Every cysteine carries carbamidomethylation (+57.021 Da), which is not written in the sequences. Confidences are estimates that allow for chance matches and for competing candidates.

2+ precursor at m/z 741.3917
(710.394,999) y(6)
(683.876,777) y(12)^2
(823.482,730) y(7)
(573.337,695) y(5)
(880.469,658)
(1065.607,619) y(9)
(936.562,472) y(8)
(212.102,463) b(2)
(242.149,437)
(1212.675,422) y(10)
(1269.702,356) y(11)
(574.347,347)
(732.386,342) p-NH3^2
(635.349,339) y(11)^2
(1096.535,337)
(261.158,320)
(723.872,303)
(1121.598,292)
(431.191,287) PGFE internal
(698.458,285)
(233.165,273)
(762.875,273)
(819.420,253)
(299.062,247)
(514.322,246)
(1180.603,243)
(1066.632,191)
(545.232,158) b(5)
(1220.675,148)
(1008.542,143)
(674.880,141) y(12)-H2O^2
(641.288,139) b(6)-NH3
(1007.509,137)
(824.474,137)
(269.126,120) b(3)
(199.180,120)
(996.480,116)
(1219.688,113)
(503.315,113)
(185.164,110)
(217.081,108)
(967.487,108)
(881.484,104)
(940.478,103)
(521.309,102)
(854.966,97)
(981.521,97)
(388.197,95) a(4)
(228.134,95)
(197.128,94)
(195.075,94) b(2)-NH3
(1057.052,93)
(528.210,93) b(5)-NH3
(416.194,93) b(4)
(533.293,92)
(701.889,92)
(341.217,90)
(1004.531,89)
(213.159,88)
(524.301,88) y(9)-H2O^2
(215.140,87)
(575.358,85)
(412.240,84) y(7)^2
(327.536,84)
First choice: NPGFEIIHGLLDR picked at isotope +1
Match confidence: strong
Modified residues: none
Molecular formula: C67H105N19O19
Monoisotopic mass: 1479.7834 Da
Matched intensity: 50%
Observed mass: 1480.769 Da (M+1 peak)
Order taken from the database: G9-R13

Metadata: Sample from Homo sapiens. Recorded for this sample: material: cell lysate tryptic digest; method: 1D RP UHPLC-MS/MS, 240 min gradient. Digestion protease: trypsin. The technique used to fragment the peptides was HCD.